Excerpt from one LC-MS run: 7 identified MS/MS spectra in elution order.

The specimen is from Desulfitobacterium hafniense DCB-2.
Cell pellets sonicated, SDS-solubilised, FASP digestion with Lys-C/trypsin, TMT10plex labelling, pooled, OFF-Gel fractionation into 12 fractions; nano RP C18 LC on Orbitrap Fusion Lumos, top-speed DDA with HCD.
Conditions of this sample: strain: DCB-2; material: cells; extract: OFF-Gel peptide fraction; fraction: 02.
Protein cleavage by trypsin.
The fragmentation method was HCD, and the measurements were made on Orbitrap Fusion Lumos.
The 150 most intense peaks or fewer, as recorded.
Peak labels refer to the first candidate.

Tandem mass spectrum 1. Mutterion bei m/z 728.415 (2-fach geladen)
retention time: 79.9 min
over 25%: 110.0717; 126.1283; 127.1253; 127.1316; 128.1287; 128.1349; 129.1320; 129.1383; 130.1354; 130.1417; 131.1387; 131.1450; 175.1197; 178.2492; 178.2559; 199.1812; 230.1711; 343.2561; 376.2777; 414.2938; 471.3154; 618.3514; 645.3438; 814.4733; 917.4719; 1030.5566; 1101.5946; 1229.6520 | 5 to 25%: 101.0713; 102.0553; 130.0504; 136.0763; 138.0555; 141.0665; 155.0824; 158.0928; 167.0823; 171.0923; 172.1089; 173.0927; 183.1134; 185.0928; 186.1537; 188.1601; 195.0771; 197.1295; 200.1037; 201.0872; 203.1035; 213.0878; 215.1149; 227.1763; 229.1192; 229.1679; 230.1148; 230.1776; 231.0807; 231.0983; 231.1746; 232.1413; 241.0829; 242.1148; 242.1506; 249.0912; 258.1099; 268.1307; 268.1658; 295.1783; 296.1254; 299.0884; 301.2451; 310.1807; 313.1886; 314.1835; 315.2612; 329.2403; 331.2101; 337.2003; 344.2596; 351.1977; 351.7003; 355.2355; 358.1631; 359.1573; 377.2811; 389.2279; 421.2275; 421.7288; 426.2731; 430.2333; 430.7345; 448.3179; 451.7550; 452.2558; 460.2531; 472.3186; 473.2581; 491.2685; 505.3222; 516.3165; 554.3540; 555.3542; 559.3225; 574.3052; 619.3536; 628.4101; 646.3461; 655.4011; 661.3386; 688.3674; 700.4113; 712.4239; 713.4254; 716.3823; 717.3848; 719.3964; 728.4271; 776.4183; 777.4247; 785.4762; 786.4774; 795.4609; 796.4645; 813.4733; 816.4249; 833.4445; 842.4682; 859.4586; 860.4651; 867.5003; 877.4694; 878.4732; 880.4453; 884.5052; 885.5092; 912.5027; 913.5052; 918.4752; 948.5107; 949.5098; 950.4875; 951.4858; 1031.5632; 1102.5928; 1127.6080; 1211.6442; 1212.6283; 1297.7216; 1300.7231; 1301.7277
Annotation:
| m/z | ion |
|---|---|
| 175.1197 | y(1) |
| 232.1413 | y(2) |
| 331.2101 | y(3) |
| 460.2531 | y(4) |
| 559.3225 | y(5) |
| 688.3674 | y(6) |
| 816.4249 | y(7) |
| 917.4719 | y(8) |
| 1030.5566 | y(9) |
| 1101.5946 | y(10) |
| 1229.6520 | y(11) |
| 227.1763 | b(2) |
| 355.2355 | b(3) |
| 426.2731 | b(4) |
| 158.0928 | y(1)-NH3 |
| 215.1149 | y(2)-NH3 |
| 314.1835 | y(3)-NH3 |
| 1211.6442 | y(11)-H2O |
| 1212.6283 | y(11)-NH3 |
| 199.1812 | a(2) |
| 313.1886 | internal-IQA |
| 358.1631 | internal-EVE |
| 359.1573 | internal-TQE |
| 101.0713 | imm Q |
| 102.0553 | imm E |
| 126.1283 | tag reporter |
| 127.1253 | tag reporter |
| 127.1316 | tag reporter |
| 128.1287 | tag reporter |
| 128.1349 | tag reporter |
| 129.1320 | tag reporter |
| 129.1383 | tag reporter |
| 130.1354 | tag reporter |
| 130.1417 | tag reporter |
| 131.1387 | tag reporter |
| 131.1450 | tag reporter |
| 918.4752 | y(8) iso1 |
| 1031.5632 | y(9) iso1 |
| 1102.5928 | y(10) iso1 |
Top candidate: IIQALTQEVEVGR (0.99)

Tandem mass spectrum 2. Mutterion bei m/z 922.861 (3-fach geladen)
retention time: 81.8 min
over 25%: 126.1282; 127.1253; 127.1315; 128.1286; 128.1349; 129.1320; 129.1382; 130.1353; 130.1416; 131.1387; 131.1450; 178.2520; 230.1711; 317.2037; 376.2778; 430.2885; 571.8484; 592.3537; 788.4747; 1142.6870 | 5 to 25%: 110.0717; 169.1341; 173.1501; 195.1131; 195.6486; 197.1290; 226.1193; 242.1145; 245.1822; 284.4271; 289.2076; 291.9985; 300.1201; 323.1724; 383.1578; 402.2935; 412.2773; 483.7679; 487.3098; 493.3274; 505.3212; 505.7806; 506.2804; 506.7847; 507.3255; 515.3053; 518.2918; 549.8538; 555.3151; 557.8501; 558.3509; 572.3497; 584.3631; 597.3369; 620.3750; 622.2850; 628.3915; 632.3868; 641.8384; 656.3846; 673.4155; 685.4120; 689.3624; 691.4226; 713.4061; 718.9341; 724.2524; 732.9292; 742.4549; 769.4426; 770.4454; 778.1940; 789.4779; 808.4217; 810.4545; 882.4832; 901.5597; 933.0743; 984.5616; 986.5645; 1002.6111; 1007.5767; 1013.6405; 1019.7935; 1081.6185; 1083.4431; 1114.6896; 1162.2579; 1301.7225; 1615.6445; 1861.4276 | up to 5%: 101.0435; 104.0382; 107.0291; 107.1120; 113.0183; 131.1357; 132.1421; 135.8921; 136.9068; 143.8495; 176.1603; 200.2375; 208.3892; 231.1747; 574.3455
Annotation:
| m/z | ion |
|---|---|
| 376.2778 | y(1) |
| 505.3212 | y(2) |
| 592.3537 | y(3) |
| 691.4226 | y(4) |
| 788.4747 | y(5) |
| 901.5597 | y(6) |
| 1002.6111 | y(7) |
| 1301.7225 | y(10) |
| 317.2037 | b(1) |
| 430.2885 | b(2) |
| 656.3846 | b(4) |
| 1013.6405 | b(5) |
| 507.3255 | b(5)++ |
| 1142.6870 | b(6) |
| 571.8484 | b(6)++ |
| 620.3750 | b(7)++ |
| 732.9292 | b(9)++ |
| 882.4832 | b(12)++ |
| 487.3098 | y(2)-H2O |
| 574.3455 | y(3)-H2O |
| 673.4155 | y(4)-H2O |
| 412.2773 | b(2)-H2O |
| 289.2076 | a(1) |
| 402.2935 | a(2) |
| 628.3915 | a(4) |
| 1114.6896 | a(6) |
| 169.1341 | internal-PV-CO |
| 195.1131 | internal-PP |
| 197.1290 | internal-PV |
| 226.1193 | internal-PQ |
| 300.1201 | internal-PSD |
| 323.1724 | internal-PPQ |
| 584.3631 | internal-PEK[TMT6plex] |
| 622.2850 | internal-PPQPSD |
| 713.4061 | internal-PEK[TMT6plex]E |
| 810.4545 | internal-PEK[TMT6plex]EP |
| 230.1711 | tag ion |
| 126.1282 | tag reporter |
| 127.1253 | tag reporter |
| 127.1315 | tag reporter |
| 128.1286 | tag reporter |
| 128.1349 | tag reporter |
| 129.1320 | tag reporter |
| 129.1382 | tag reporter |
| 130.1353 | tag reporter |
| 130.1416 | tag reporter |
| 131.1357 | tag reporter |
| 131.1387 | tag reporter |
| 131.1450 | tag reporter |
| 132.1421 | tag reporter iso1 |
| 231.1747 | tag ion iso1 |
| 572.3497 | b(6)++ iso1 |
| 789.4779 | y(5) iso1 |
Top candidate: [TMT6plex]-SLPEK[TMT6plex]EPPQPSDTLPVSEK[TMT6plex] selected as M+1 (0.99)

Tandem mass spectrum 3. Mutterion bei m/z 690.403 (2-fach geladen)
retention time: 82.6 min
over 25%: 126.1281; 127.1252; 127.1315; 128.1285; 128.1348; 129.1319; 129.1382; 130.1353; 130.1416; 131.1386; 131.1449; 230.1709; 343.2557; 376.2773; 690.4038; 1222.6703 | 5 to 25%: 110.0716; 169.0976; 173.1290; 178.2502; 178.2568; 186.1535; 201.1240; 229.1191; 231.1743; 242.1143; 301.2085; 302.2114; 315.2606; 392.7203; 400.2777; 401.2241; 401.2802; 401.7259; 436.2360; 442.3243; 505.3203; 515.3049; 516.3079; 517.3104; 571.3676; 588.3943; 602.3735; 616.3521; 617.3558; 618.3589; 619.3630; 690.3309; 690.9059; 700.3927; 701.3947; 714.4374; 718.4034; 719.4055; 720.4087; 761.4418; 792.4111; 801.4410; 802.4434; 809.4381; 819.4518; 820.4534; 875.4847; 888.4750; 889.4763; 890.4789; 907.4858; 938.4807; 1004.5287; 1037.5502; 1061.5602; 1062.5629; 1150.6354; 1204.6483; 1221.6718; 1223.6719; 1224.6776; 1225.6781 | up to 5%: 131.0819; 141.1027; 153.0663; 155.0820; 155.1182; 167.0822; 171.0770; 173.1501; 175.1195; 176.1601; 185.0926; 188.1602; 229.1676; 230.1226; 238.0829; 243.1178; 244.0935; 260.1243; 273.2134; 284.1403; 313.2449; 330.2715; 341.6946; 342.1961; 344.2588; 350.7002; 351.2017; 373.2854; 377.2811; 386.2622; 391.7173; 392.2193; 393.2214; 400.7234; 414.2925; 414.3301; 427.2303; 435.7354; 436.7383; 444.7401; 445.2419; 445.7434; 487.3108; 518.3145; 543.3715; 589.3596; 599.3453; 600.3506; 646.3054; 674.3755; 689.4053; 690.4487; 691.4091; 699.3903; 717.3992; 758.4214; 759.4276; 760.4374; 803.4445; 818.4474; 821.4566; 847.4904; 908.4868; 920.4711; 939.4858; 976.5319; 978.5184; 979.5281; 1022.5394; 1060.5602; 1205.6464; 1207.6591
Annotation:
| m/z | ion |
|---|---|
| 376.2773 | y(1) |
| 505.3203 | y(2) |
| 619.3630 | y(3) |
| 809.4381 | y(4) |
| 938.4807 | y(5) |
| 1037.5502 | y(6) |
| 343.2557 | b(1) |
| 442.3243 | b(2) |
| 571.3676 | b(3) |
| 761.4418 | b(4) |
| 875.4847 | b(5) |
| 1004.5287 | b(6) |
| 487.3108 | y(2)-H2O |
| 792.4111 | y(4)-NH3 |
| 920.4711 | y(5)-H2O |
| 315.2606 | a(1) |
| 414.3301 | a(2) |
| 543.3715 | a(3) |
| 847.4904 | a(5) |
| 976.5319 | a(6) |
| 690.4038 | prec++ |
| 230.1709 | tag ion |
| 126.1281 | tag reporter |
| 127.1252 | tag reporter |
| 127.1315 | tag reporter |
| 128.1285 | tag reporter |
| 128.1348 | tag reporter |
| 129.1319 | tag reporter |
| 129.1382 | tag reporter |
| 130.1353 | tag reporter |
| 130.1416 | tag reporter |
| 131.1386 | tag reporter |
| 131.1449 | tag reporter |
| 231.1743 | tag ion iso1 |
| 344.2588 | b(1) iso1 |
| 377.2811 | y(1) iso1 |
| 690.9059 | prec++ iso1 |
| 691.4091 | prec++ iso2 |
| 939.4858 | y(5) iso1 |
Top candidate: [TMT6plex]-LVEW[Trp->Kynurenin]NEK[TMT6plex] (0.90)

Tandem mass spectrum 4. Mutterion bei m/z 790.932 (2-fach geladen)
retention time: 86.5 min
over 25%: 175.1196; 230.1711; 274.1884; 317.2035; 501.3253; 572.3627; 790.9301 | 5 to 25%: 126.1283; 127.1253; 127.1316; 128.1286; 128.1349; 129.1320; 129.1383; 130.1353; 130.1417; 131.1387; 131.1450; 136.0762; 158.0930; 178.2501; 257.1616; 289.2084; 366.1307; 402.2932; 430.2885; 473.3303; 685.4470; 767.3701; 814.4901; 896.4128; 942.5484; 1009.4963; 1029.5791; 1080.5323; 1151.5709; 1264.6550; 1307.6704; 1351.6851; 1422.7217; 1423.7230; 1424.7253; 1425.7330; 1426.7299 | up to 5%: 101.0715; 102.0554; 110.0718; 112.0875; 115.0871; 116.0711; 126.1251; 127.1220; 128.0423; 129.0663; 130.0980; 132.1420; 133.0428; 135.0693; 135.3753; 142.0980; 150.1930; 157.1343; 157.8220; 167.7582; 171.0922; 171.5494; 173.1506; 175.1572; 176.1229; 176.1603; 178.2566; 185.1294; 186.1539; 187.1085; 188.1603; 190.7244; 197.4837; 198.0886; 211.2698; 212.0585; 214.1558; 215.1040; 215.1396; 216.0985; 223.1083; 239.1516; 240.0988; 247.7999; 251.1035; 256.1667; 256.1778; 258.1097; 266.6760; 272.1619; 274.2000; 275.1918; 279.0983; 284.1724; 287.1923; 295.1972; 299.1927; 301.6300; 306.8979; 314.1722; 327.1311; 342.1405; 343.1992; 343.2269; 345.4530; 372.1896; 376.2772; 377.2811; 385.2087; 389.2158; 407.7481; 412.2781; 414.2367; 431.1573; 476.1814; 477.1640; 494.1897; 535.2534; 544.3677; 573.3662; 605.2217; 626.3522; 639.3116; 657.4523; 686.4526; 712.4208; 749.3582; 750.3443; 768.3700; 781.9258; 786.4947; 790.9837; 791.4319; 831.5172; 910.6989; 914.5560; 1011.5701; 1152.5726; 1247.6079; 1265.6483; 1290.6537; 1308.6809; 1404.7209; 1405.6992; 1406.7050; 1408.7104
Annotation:
| m/z | ion |
|---|---|
| 175.1196 | y(1) |
| 274.1884 | y(2) |
| 389.2158 | y(3) |
| 639.3116 | y(5) |
| 767.3701 | y(6) |
| 896.4128 | y(7) |
| 1009.4963 | y(8) |
| 1080.5323 | y(9) |
| 1151.5709 | y(10) |
| 1264.6550 | y(11) |
| 317.2035 | b(1) |
| 430.2885 | b(2) |
| 501.3253 | b(3) |
| 572.3627 | b(4) |
| 685.4470 | b(5) |
| 814.4901 | b(6) |
| 942.5484 | b(7) |
| 1029.5791 | b(8) |
| 1307.6704 | b(10) |
| 158.0930 | y(1)-NH3 |
| 256.1778 | y(2)-H2O |
| 257.1616 | y(2)-NH3 |
| 372.1896 | y(3)-NH3 |
| 535.2534 | y(4)-NH3 |
| 749.3582 | y(6)-H2O |
| 750.3443 | y(6)-NH3 |
| 412.2781 | b(2)-H2O |
| 1011.5701 | b(8)-H2O |
| 1290.6537 | b(10)-NH3 |
| 289.2084 | a(1) |
| 402.2932 | a(2) |
| 473.3303 | a(3) |
| 544.3677 | a(4) |
| 657.4523 | a(5) |
| 786.4947 | a(6) |
| 914.5560 | a(7) |
| 781.9258 | prec-H2O++ |
| 790.9301 | prec++ |
| 157.1343 | internal-LA-CO |
| 185.1294 | internal-LA |
| 187.1085 | internal-DV-CO |
| 198.0886 | internal-QS-H2O |
| 215.1040 | internal-DV |
| 216.0985 | internal-QS |
| 223.1083 | internal-SY-CO |
| 240.0988 | internal-EQ-H2O |
| 251.1035 | internal-SY |
| 256.1667 | internal-LAA |
| 258.1097 | internal-EQ |
| 279.0983 | internal-YD |
| 314.1722 | internal-AIE |
| 366.1307 | internal-SYD |
| 385.2087 | internal-AAIE |
| 494.1897 | internal-QSYD |
| 101.0715 | imm Q |
| 102.0554 | imm E |
| 112.0875 | imm R-NH3 |
| 136.0762 | imm Y |
| 230.1711 | tag ion |
| 126.1251 | tag reporter |
| 126.1283 | tag reporter |
| 127.1220 | tag reporter |
| 127.1253 | tag reporter |
| 127.1316 | tag reporter |
| 128.1286 | tag reporter |
| 128.1349 | tag reporter |
| 129.1320 | tag reporter |
| 129.1383 | tag reporter |
| 130.1353 | tag reporter |
| 130.1417 | tag reporter |
| 131.1387 | tag reporter |
| 131.1450 | tag reporter |
| 132.1420 | tag reporter iso1 |
| 176.1229 | y(1) iso1 |
| 275.1918 | y(2) iso1 |
| 573.3662 | b(4) iso1 |
| 686.4526 | b(5) iso1 |
| 768.3700 | y(6) iso1 |
| 791.4319 | prec++ iso1 |
| 1152.5726 | y(10) iso1 |
| 1265.6483 | y(11) iso1 |
| 1308.6809 | b(10) iso1 |
Top candidate: [TMT6plex]-SLAAIEQSYDVR (0.99)

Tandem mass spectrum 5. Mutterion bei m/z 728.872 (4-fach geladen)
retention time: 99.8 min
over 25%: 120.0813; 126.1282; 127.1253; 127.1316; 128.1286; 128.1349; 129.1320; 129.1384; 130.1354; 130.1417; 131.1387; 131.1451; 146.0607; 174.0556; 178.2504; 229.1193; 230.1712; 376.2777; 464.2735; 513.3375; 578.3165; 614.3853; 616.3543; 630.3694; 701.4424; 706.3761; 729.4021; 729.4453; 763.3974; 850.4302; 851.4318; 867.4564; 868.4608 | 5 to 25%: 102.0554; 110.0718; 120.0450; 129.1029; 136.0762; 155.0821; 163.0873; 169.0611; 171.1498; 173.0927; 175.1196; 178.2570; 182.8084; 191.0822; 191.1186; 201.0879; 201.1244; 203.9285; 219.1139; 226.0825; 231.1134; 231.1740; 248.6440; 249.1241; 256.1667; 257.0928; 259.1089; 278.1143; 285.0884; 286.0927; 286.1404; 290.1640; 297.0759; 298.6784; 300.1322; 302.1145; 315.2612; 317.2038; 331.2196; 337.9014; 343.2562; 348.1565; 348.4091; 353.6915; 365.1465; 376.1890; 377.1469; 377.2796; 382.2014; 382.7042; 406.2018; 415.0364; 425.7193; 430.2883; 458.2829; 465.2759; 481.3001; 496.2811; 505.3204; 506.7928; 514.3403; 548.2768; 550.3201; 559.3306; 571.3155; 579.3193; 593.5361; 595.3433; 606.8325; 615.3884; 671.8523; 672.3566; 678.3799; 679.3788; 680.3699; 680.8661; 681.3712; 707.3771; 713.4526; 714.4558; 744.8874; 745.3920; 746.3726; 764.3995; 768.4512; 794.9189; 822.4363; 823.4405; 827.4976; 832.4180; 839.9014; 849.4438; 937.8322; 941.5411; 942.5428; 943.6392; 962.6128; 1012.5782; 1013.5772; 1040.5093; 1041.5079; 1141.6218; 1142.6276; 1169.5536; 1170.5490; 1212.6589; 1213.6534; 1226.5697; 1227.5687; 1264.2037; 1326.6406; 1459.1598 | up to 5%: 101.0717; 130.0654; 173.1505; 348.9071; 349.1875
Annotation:
| m/z | ion |
|---|---|
| 376.2777 | y(1) |
| 513.3375 | y(2) |
| 614.3853 | y(3) |
| 713.4526 | y(4) |
| 827.4976 | y(5) |
| 941.5411 | y(6) |
| 1012.5782 | y(7) |
| 506.7928 | y(7)++ |
| 1141.6218 | y(8) |
| 571.3155 | y(8)++ |
| 1212.6589 | y(9) |
| 606.8325 | y(9)++ |
| 680.3699 | y(10)++ |
| 744.8874 | y(11)++ |
| 317.2038 | b(1) |
| 464.2735 | b(2) |
| 578.3165 | b(3) |
| 706.3761 | b(4) |
| 763.3974 | b(5) |
| 850.4302 | b(6) |
| 1040.5093 | b(7) |
| 1169.5536 | b(8) |
| 1226.5697 | b(9) |
| 671.8523 | y(10)-NH3++ |
| 745.3920 | b(5)-H2O |
| 746.3726 | b(5)-NH3 |
| 832.4180 | b(6)-H2O |
| 550.3201 | a(3) |
| 678.3799 | a(4) |
| 822.4363 | a(6) |
| 173.0927 | internal-AE-CO |
| 191.1186 | internal-FA-CO |
| 201.0879 | internal-AE |
| 201.1244 | internal-VT |
| 219.1139 | internal-FA |
| 229.1193 | internal-VE |
| 256.1667 | internal-GVV |
| 278.1143 | internal-SW[Trp->Kynurenin] |
| 286.1404 | internal-EGV |
| 300.1322 | internal-NQG |
| 348.1565 | internal-EFA |
| 376.1890 | internal-VEF |
| 377.1469 | internal-W[Trp->Kynurenin]EG |
| 101.0717 | imm Q |
| 102.0554 | imm E |
| 110.0718 | imm H |
| 120.0813 | imm F |
| 230.1712 | tag ion |
| 126.1282 | tag reporter |
| 127.1253 | tag reporter |
| 127.1316 | tag reporter |
| 128.1286 | tag reporter |
| 128.1349 | tag reporter |
| 129.1320 | tag reporter |
| 129.1384 | tag reporter |
| 130.1354 | tag reporter |
| 130.1417 | tag reporter |
| 131.1387 | tag reporter |
| 131.1451 | tag reporter |
| 231.1740 | tag ion iso1 |
| 377.2796 | y(1) iso1 |
| 465.2759 | b(2) iso1 |
| 514.3403 | y(2) iso1 |
| 579.3193 | b(3) iso1 |
| 615.3884 | y(3) iso1 |
| 672.3566 | y(10)-NH3++ iso1 |
| 679.3788 | a(4) iso1 |
| 680.8661 | y(10)++ iso1 |
| 681.3712 | y(10)++ iso2 |
| 707.3771 | b(4) iso1 |
| 714.4558 | y(4) iso1 |
| 764.3995 | b(5) iso1 |
| 823.4405 | a(6) iso1 |
| 851.4318 | b(6) iso1 |
| 942.5428 | y(6) iso1 |
| 1013.5772 | y(7) iso1 |
| 1041.5079 | b(7) iso1 |
| 1142.6276 | y(8) iso1 |
| 1170.5490 | b(8) iso1 |
| 1213.6534 | y(9) iso1 |
| 1227.5687 | b(9) iso1 |
Top candidate: [TMT6plex]-SFNQGSW[Trp->Kynurenin]EGVVEFAEANNVTHK[TMT6plex] (0.90)

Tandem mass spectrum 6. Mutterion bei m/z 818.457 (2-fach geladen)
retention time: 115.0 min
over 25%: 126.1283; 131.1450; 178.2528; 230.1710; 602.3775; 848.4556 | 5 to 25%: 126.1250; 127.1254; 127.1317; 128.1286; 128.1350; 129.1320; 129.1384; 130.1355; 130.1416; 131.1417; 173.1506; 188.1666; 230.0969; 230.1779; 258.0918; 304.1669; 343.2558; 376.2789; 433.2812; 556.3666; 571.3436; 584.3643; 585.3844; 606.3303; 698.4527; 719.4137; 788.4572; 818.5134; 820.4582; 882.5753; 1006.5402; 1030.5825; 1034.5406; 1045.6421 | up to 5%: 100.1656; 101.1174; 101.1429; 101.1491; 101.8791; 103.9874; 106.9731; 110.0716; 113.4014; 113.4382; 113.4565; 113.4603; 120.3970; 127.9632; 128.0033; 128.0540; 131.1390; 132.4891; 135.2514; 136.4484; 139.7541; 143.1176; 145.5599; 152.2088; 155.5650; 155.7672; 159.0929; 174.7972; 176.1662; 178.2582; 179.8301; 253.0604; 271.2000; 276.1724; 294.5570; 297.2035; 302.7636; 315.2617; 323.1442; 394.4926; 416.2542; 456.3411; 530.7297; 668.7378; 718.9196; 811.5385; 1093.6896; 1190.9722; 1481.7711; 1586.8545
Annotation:
| m/z | ion |
|---|---|
| 376.2789 | y(1) |
| 602.3775 | y(3) |
| 788.4572 | y(4) |
| 1030.5825 | y(6) |
| 416.2542 | b(1) |
| 606.3303 | b(2) |
| 719.4137 | b(3) |
| 848.4556 | b(4) |
| 1034.5406 | b(5) |
| 584.3643 | y(3)-H2O |
| 820.4582 | a(4) |
| 1006.5402 | a(5) |
| 159.0929 | imm W |
| 230.1710 | tag ion |
| 126.1250 | tag reporter |
| 126.1283 | tag reporter |
| 127.1254 | tag reporter |
| 127.1317 | tag reporter |
| 128.1286 | tag reporter |
| 128.1350 | tag reporter |
| 129.1320 | tag reporter |
| 129.1384 | tag reporter |
| 130.1355 | tag reporter |
| 130.1416 | tag reporter |
| 131.1390 | tag reporter |
| 131.1417 | tag reporter |
| 131.1450 | tag reporter |
Top candidate: [TMT6plex]-WW[Trp->Kynurenin]LEWPEK[TMT6plex] (0.85)

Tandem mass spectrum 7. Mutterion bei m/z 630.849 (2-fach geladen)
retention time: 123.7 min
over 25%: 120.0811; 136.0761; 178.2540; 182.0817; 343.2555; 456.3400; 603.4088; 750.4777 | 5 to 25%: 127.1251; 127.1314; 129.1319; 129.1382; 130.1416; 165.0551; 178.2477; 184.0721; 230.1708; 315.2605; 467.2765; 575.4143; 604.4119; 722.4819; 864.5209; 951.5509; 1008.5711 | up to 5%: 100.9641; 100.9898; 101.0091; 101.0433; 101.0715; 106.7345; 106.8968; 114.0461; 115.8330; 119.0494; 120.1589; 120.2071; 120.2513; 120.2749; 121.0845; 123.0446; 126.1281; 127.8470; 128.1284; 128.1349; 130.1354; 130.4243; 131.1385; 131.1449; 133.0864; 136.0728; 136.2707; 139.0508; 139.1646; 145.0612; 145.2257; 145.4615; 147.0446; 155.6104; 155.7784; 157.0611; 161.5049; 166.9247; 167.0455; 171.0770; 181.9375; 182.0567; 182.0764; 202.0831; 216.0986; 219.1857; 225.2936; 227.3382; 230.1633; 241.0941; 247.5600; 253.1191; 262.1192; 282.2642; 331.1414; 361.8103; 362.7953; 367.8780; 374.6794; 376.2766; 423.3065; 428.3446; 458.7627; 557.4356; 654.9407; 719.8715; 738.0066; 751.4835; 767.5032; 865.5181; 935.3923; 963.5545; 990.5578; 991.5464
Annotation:
| m/z | ion |
|---|---|
| 182.0817 | y(1) |
| 253.1191 | y(2) |
| 343.2555 | b(1) |
| 456.3400 | b(2) |
| 603.4088 | b(3) |
| 750.4777 | b(4) |
| 864.5209 | b(5) |
| 951.5509 | b(6) |
| 1008.5711 | b(7) |
| 990.5578 | b(7)-H2O |
| 991.5464 | b(7)-NH3 |
| 315.2605 | a(1) |
| 428.3446 | a(2) |
| 575.4143 | a(3) |
| 722.4819 | a(4) |
| 145.0612 | internal-SG |
| 184.0721 | internal-NS-H2O |
| 202.0831 | internal-NS |
| 216.0986 | internal-SGA |
| 262.1192 | internal-FN |
| 120.0811 | imm F |
| 136.0761 | imm Y |
| 230.1708 | tag ion |
| 126.1281 | tag reporter |
| 127.1251 | tag reporter |
| 127.1314 | tag reporter |
| 128.1284 | tag reporter |
| 128.1349 | tag reporter |
| 129.1319 | tag reporter |
| 129.1382 | tag reporter |
| 130.1354 | tag reporter |
| 130.1416 | tag reporter |
| 131.1385 | tag reporter |
| 131.1449 | tag reporter |
| 604.4119 | b(3) iso1 |
| 751.4835 | b(4) iso1 |
| 865.5181 | b(5) iso1 |
Top candidate: [TMT6plex]-LLFFNSGAY (0.99)